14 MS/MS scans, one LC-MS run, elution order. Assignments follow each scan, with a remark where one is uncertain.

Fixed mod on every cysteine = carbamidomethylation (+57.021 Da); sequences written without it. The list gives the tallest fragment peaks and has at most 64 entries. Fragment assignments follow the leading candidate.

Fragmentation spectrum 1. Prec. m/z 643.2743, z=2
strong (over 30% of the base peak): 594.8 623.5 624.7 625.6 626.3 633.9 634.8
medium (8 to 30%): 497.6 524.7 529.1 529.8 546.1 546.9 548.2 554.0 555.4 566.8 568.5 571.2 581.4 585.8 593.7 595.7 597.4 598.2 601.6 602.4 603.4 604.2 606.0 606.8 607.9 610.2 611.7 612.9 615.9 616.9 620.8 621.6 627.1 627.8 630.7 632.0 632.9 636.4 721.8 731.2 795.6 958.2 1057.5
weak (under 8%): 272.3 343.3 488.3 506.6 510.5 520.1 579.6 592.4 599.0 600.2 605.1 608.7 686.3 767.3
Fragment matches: 958.2: y7, 1057.5: y8, 767.3: b6, 272.3: y2-NH3, 633.9: precursor-H2O 2+
Possible peptides: {"LDVM[+31.9898]M[+15.9949]ETENR": "toss-up, 40%", "anything else": "toss-up, 60%"}

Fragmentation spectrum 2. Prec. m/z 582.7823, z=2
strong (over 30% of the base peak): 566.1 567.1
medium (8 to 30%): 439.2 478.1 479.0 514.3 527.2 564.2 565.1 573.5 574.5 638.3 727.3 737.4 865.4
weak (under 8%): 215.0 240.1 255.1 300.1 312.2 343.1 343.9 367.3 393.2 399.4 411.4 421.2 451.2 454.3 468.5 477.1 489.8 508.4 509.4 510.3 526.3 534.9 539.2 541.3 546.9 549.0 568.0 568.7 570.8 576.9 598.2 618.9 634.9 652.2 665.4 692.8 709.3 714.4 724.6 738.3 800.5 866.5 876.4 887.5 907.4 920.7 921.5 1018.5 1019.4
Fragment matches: 439.2: y3, 638.3: y5, 737.4: y6, 865.4: y7, 300.1: b3, 527.2: b5, 1018.5: b9, 421.2: y3-H2O, 510.3: b5-NH3, 738.3: y6 iso1, 866.5: y7 iso1
Possible peptides: {"DALQVAQEM[+31.9898]K": "likely, 75%", "anything else": "long shot, 25%"}

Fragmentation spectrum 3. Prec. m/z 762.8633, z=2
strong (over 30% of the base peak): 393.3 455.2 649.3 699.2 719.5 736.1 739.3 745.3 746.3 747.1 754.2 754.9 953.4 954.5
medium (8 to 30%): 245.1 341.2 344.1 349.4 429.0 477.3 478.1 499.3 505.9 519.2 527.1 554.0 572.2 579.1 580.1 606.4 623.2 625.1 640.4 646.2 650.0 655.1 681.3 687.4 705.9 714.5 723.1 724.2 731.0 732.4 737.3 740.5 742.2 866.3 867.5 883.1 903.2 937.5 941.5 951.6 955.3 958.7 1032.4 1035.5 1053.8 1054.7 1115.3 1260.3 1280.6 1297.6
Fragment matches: 349.4: y3, 477.3: y4, 739.3: y6, 867.5: y7, 954.5: y8, 1053.8: y9, 606.4: y5-H2O, 937.5: y8-NH3, 455.2: b4-NH3, 640.4: b6-H2O, 754.2: precursor-H2O 2+, 1054.7: y9 iso1
Possible peptides: {"EVNEVSQN[+0.9840]FQTTK": "toss-up, 55%", "EVNEVSQNFQ[+0.9840]TTK": "toss-up, 40%"}
These differ only in where the modification sits.

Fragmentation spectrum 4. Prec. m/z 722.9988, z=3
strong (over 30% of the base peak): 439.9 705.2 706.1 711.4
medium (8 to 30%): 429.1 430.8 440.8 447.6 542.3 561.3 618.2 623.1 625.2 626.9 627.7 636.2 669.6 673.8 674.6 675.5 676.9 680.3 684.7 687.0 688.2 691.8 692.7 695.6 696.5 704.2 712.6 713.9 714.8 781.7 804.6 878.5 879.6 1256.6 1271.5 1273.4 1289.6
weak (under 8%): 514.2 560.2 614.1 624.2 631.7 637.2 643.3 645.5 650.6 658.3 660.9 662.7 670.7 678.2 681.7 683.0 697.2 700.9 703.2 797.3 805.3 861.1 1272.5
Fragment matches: 680.3: y6, 878.5: y8, 439.9: y8 2+, 804.6: y15 2+, 861.1: y16 2+, 560.2: b5, 1289.6: b12, 645.5: b12 2+, 429.1: b4-H2O, 542.3: b5-H2O, 1271.5: b12-H2O, 879.6: y8 iso1, 1272.5: b12-H2O iso1
Possible peptides: {"EGPYIGHVM[+31.9898]EGSPTGTTVM[+15.9949]R": "long shot, 35%", "anything else": "likely, 65%"}

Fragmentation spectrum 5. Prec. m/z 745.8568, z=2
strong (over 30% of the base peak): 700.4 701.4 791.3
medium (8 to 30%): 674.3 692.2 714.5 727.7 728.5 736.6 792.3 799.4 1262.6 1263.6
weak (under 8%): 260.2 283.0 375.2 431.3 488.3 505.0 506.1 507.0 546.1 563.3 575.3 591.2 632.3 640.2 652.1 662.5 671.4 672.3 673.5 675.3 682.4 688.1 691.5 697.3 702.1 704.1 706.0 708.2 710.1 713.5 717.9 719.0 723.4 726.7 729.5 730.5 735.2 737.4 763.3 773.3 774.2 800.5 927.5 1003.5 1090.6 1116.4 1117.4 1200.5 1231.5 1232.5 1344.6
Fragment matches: 260.2: y2, 375.2: y3, 488.3: y4, 700.4: y6, 799.4: y7, 927.5: y8, 1090.6: y9, 1262.6: y11, 692.2: b6, 791.3: b7, 1003.5: b9, 1116.4: b10, 1231.5: b11, 1344.6: b12, 682.4: y6-H2O, 674.3: b6-H2O, 773.3: b7-H2O, 763.3: a7, 736.6: precursor-H2O 2+, 701.4: y6 iso1, 792.3: b7 iso1, 800.5: y7 iso1, 1232.5: b11 iso1, 1263.6: y11 iso1
Possible peptides: {"VEGDM[+31.9898]QVPDLDIK": "very likely, 90%"}
Modified residues: dioxidation on M5
Molecular formula: C62H103N15O25S
Precursor error: +1.4 ppm
Order not fixed by the main ion series: V1-E2, G3-D4, P8-D9

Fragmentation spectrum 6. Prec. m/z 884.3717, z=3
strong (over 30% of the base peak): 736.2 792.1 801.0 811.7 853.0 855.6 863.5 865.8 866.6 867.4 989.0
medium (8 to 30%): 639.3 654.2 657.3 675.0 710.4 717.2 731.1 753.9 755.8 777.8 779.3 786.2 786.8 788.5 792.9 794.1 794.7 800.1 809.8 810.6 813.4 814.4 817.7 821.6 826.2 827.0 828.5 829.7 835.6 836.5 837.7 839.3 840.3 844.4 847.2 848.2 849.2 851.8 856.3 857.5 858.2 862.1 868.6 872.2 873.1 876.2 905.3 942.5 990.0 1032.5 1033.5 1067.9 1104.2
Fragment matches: 989.0: y18 2+, 1032.5: y19 2+, 1067.9: y20 2+, 942.5: b11, 710.4: b16 2+, 855.6: y15 2+ or y7
Possible peptides: {"GISTSAASPAVGTVGM[+31.9898]DM[+15.9949]DEDDDFSK": "long shot, 35%", "anything else": "likely, 65%"}

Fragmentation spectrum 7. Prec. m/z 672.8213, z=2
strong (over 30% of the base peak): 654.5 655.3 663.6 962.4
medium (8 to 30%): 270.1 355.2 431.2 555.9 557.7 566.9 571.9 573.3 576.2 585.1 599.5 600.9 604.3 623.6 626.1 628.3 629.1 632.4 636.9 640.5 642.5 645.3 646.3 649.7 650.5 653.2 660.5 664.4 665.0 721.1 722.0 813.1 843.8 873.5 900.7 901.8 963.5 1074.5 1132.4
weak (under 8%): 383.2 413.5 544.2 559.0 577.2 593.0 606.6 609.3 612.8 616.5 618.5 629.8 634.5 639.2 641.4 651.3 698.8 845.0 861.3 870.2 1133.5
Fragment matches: 861.3: y7, 431.2: y7 2+, 962.4: y8, 1132.4: y10, 566.9: y10 2+, 623.6: y11 2+, 270.1: b3, 383.2: b4, 355.2: a4, 663.6: precursor-H2O 2+, 963.5: y8 iso1, 1133.5: y10 iso1
Possible peptides: {"VLGITDM[+31.9898]FDSSK": "very likely, 90%"}
Modified residues: dioxidation on M7
Molecular formula: C57H93N13O22S
Precursor error: +0.1 ppm
Order not fixed by the main ion series: D6-K12

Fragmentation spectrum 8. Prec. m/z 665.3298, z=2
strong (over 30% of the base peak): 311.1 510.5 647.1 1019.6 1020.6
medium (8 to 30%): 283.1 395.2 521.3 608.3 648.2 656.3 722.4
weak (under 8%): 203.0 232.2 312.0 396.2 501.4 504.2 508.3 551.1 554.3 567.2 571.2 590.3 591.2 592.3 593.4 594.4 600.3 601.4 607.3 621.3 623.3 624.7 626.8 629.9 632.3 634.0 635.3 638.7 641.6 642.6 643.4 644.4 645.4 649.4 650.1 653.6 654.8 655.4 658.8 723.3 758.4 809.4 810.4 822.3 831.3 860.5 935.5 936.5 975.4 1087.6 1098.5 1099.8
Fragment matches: 232.2: y2, 395.2: y3, 508.3: y4, 607.3: y5, 722.4: y6, 809.4: y7, 1019.6: y9, 510.5: y9 2+, 311.1: b2, 521.3: b4, 608.3: b5, 723.3: b6, 822.3: b7, 935.5: b8, 1098.5: b9, 283.1: a2, 656.3: precursor-H2O 2+, 936.5: b8 iso1, 1020.6: y9 iso1
Possible peptides: {"FM[+31.9898]PLSDVLYGR": "very likely, 90%"}
Modified residues: dioxidation on M2
Molecular formula: C60H92N14O18S
Precursor error: +1.2 ppm
Order not fixed by the main ion series: F1-M2, P3-L4, G10-R11

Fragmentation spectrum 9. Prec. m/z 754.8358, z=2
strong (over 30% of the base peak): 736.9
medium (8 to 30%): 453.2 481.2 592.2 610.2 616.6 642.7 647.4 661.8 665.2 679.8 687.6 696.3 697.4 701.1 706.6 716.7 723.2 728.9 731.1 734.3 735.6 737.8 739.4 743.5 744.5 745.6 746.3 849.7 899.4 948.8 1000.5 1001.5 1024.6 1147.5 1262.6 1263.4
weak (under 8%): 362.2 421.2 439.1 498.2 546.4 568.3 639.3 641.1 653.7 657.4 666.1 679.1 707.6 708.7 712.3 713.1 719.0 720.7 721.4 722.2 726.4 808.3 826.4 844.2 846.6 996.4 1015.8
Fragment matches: 439.1: y3, 568.3: y4, 665.2: y5, 899.4: y7, 1000.5: y8, 1147.5: y9, 1262.6: y10, 362.2: b3, 610.2: b5, 421.2: y3-H2O, 734.3: y6-H2O, 592.2: b5-H2O, 739.4: b6-H2O, 826.4: b7-H2O, 481.2: a4, 666.1: y5 iso1, 1001.5: y8 iso1, 1263.4: y10 iso1
Possible peptides: {"VFDFTFSPEEM[+31.9898]K": "very likely, 85%", "anything else": "long shot, 15%"}
Modified residues: dioxidation on M11
Molecular formula: C69H97N13O23S
Precursor error: +2.0 ppm
Order not fixed by the main ion series: V1-F2, F6-S7, E10-K12

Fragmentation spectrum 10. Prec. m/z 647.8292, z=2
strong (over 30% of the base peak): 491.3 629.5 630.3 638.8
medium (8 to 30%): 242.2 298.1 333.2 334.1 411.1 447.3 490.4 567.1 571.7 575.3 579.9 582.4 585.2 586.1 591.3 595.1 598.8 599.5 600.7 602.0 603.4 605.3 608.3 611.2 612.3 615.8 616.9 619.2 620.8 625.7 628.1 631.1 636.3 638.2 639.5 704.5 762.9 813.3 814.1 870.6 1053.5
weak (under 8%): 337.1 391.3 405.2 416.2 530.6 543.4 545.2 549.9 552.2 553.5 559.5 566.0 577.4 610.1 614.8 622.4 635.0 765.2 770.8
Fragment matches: 391.3: y3, 490.4: y4, 605.3: y5, 704.5: y6, 1053.5: y8, 242.2: b2, 405.2: b3, 591.3: b4, 638.8: precursor-H2O 2+
Possible peptides: {"LQM[+31.9898]WVDVFPK": "long shot, 35%", "anything else": "likely, 65%"}

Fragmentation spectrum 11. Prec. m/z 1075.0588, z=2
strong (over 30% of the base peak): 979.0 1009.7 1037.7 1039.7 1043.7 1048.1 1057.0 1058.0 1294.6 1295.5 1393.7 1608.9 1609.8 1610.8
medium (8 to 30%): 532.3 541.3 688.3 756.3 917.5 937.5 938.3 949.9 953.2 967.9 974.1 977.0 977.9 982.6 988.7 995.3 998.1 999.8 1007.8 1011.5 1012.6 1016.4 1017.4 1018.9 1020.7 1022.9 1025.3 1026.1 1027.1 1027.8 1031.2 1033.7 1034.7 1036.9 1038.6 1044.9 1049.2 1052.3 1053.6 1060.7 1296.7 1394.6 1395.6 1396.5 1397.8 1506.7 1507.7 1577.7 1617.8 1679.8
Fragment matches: 937.5: y9, 756.3: y15 2+, 1608.9: y16, 1679.8: y17, 541.3: b5, 1609.8: y16 iso1
Possible peptides: {"EINLAPDSSSVVVSGLM[+31.9898]VATK": "long shot, 35%", "anything else": "likely, 65%"}

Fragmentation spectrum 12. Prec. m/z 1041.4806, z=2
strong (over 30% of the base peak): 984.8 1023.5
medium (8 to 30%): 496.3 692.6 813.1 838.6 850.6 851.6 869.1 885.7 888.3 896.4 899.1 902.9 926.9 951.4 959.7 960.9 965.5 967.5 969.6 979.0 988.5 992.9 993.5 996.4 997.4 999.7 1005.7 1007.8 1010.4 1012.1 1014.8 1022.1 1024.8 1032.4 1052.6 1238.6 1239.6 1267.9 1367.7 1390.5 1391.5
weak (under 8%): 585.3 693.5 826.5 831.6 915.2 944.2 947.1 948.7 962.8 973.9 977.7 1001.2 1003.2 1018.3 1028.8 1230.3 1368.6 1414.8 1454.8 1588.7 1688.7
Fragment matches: 496.3: y4, 692.6: y6, 850.6: y8, 965.5: y9, 1052.6: y10, 1238.6: y11, 1367.7: y12, 984.8: y16 2+, 1390.5: b11, 826.5: b6-H2O, 1032.4: precursor-H2O 2+, 693.5: y6 iso1, 1239.6: y11 iso1, 1368.6: y12 iso1, 1391.5: b11 iso1
Possible peptides: {"IQM[+31.9898]YFEWSDGTPVTFTK": "very likely, 85%", "anything else": "long shot, 15%"}
Modified residues: dioxidation on M3
Molecular formula: C96H136N20O30S
Precursor error: +0.7 ppm
Order not fixed by the main ion series: Q2-F5, G10-T11, P12-V13, T14-K17

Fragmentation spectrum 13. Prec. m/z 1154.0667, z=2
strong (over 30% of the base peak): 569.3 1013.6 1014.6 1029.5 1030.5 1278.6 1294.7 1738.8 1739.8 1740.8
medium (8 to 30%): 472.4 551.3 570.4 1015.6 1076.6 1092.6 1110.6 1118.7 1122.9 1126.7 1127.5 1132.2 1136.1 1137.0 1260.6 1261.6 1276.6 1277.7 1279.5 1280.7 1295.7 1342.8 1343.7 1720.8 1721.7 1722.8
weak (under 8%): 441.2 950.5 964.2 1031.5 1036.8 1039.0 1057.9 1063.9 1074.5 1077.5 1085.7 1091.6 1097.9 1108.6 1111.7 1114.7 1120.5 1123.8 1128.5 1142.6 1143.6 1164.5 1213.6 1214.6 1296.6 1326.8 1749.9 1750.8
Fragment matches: 472.4: y4, 569.3: y5, 1013.6: y9, 1126.7: y10, 1326.8: y12, 1749.9: y15, 1110.6: b11, 1294.7: b13, 1738.8: b17, 551.3: y5-H2O, 1108.6: y10-H2O, 1092.6: b11-H2O, 1276.6: b13-H2O, 1720.8: b17-H2O, 570.4: y5 iso1, 1014.6: y9 iso1, 1111.7: b11 iso1, 1277.7: b13-H2O iso1, 1295.7: b13 iso1, 1721.7: b17-H2O iso1, 1739.8: b17 iso1, 1750.8: y15 iso1
Possible peptides: {"GTEAAGAM[+31.9898]FLEAIPM[+15.9949]SIPPEVK": "toss-up, 40%", "anything else": "toss-up, 60%"}

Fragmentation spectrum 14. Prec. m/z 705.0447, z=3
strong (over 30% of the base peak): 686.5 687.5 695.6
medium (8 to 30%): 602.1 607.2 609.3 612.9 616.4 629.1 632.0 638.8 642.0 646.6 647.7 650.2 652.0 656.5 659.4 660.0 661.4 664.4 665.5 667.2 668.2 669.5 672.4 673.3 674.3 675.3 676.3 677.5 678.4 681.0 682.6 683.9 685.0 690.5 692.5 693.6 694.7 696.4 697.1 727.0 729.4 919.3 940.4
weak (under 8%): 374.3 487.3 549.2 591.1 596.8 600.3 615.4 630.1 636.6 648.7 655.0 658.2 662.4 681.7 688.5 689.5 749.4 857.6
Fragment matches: 487.3: y4, 616.4: y5, 729.4: y6, 600.3: y10 2+, 629.1: y11 2+, 678.4: y12 2+, 727.0: y13 2+, 661.4: b6, 857.6: b8, 636.6: b12 2+, 749.4: b14 2+, 662.4: b6 iso1
Possible peptides: {"LYPADTPVGNDQLLEILNK": "very likely, 90%"}
Modified residues: none
Molecular formula: C95H153N23O31
Precursor error: +0.9 ppm
Cleavage: one end was not made by the enzyme
Order not fixed by the main ion series: L1-T6, N10-Q12, I16-K19

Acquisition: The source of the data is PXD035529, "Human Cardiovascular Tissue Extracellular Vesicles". Tissue enzymatic digestion, serial (ultra)centrifugation, iodixanol density-gradient EV isolation; peptides on Easy-nLC1000 with C18 trap and EASY-Spray column, 90 min gradient, Orbitrap Fusion Lumos, CID ion-trap MS/MS, iodixanol mass excluded. Experimental condition: organism: Homo sapiens; material: aortic valve tissue extracellular vesicles. Cleaved with trypsin. Spectra were recorded on Orbitrap Fusion Lumos using CID fragmentation. Fragment masses are of low resolution, good to about 0.5 m/z.